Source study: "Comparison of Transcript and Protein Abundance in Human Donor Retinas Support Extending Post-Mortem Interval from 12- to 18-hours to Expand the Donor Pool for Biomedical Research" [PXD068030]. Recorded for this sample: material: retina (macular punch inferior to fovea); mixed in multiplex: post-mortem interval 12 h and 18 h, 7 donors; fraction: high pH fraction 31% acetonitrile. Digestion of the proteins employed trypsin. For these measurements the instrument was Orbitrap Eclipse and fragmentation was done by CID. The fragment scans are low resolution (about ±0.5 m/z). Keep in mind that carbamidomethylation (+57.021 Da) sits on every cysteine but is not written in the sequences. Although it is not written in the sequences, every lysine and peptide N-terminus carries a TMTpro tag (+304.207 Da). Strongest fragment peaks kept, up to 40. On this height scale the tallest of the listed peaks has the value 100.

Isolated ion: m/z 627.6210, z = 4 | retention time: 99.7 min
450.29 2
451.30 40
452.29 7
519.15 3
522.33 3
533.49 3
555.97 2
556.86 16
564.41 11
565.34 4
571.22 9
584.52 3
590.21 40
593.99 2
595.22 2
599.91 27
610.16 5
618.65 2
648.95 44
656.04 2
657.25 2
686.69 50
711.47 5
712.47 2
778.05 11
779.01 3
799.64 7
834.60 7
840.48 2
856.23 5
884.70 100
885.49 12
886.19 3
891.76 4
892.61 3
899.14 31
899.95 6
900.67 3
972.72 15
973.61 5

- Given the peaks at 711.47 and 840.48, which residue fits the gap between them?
  Peak-to-peak difference 129.01; matches glutamate (E), residue mass 129.04.

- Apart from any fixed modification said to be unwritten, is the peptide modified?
  Negative.

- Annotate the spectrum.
  451.30: y1
452.29: y1 iso1
564.41: y2
565.34: y2 iso1
590.21: b5^2 or y7-H2O^2
711.47: y3
712.47: y3 iso1
778.05: b8^2
834.60: b9^2
840.48: y4
886.19: y12^2
899.14: b10^2
972.72: b11^2

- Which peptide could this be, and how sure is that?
  KIESLMDEIEFLK
Estimated confidence: confident, 99%
Could also be: nothing close

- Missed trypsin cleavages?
  Uncut after K1; total 1.

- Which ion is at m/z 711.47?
  The ion y3 gives the peak at m/z 711.47; it corresponds to the last 3 residues (FLK), charge 1+.